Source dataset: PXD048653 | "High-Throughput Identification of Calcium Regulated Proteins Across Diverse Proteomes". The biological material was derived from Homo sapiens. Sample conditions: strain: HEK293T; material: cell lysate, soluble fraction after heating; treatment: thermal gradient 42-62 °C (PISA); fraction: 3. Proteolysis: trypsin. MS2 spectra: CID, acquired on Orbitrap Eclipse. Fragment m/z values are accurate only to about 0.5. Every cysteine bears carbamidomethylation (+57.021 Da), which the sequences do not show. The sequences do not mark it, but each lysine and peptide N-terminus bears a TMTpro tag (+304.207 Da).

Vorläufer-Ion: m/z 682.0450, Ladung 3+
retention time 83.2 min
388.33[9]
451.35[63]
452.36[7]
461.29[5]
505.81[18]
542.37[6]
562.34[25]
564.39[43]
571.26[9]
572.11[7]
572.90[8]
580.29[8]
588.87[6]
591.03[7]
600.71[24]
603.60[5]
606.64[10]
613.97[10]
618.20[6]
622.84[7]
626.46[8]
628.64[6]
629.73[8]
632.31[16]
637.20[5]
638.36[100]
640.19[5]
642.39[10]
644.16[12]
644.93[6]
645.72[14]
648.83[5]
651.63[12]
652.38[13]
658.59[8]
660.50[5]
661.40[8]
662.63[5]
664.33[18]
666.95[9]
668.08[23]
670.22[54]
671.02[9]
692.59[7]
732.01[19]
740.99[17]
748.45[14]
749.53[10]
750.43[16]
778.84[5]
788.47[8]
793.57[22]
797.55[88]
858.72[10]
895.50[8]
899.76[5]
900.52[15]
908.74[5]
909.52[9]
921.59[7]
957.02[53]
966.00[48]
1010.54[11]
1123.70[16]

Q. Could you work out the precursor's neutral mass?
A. 2043.113 Da, from (m/z − 1.00728) × 3.

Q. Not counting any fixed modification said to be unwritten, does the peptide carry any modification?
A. Yes, the peptide carries oxidation on M5.

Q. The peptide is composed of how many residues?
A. 12 amino acid residues.

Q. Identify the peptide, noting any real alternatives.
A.
1. DNTIM(ox)DLQTQLK (confident)

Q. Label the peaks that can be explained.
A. 451.35 is y1, 452.36 is y1 iso1, 461.29 is y5^2, 505.81 is b6^2, 562.34 is b7^2, 564.39 is y2, 626.46 is b8^2, 648.83 is y8^2, 668.08 is b9-H2O^2, 692.59 is y3, 732.01 is b10-H2O^2, 740.99 is b10^2, 748.45 is b4, 788.47 is b11-H2O^2, 793.57 is y4, 797.55 is b11^2, 895.50 is b5, 921.59 is y5, 1010.54 is b6, 1123.70 is b7

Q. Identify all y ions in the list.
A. y1, y2, y3, y4, y5 and y8.